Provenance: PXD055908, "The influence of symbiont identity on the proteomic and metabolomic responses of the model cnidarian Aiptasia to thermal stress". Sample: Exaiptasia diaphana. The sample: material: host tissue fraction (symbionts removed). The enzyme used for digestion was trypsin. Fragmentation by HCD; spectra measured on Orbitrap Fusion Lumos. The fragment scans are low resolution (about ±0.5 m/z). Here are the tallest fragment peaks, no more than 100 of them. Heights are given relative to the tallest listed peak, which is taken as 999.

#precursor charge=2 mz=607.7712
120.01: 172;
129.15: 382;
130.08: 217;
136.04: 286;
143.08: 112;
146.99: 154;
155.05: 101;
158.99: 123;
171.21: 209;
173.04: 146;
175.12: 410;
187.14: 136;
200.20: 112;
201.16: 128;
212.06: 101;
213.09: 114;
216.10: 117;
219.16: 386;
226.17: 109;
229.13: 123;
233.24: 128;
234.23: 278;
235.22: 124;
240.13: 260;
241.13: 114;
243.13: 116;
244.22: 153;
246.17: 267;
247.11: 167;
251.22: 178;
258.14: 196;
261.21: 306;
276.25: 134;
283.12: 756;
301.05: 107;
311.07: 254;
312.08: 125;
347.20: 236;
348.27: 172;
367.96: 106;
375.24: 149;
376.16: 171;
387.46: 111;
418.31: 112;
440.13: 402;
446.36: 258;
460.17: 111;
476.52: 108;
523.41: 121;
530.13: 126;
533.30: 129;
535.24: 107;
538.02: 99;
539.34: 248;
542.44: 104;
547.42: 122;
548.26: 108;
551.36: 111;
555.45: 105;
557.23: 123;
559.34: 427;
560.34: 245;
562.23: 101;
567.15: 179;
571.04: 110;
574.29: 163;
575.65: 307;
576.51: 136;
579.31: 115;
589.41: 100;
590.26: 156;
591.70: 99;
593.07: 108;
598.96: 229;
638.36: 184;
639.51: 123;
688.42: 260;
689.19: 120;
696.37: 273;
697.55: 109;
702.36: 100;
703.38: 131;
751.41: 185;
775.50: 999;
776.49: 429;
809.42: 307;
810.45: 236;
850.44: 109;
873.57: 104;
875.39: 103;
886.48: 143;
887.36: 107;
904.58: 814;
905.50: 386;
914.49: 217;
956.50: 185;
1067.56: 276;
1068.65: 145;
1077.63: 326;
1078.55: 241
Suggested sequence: M[+15.9949]YESELAEAR, high, 99%
Modified residues: oxidation on M1
Formula: C50H79N13O20S
Cleavages seen: 9 of 9
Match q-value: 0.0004
Protein match: Lamin (A0A913XHC1)
Residues: 86-95
Species: Exaiptasia diaphana
Measured neutral mass: 1213.528 Da
Order not fixed by the main ion series: none
Annotation: 120.01 (a1); 136.04 (immonium Y); 175.12 (y1); 229.13 (y2-17); 246.17 (y2); 283.12 (a2); 311.07 (b2); 375.24 (y3); 440.13 (b3); 446.36 (y4); 559.34 (y5); 598.96 (precursor-18^2+); 688.42 (y6); 775.50 (y7); 776.49 (y7 M+1); 886.48 (y8-18); 904.58 (y8); 905.50 (y8 M+1); 1067.56 (y9); 1068.65 (y9 M+1)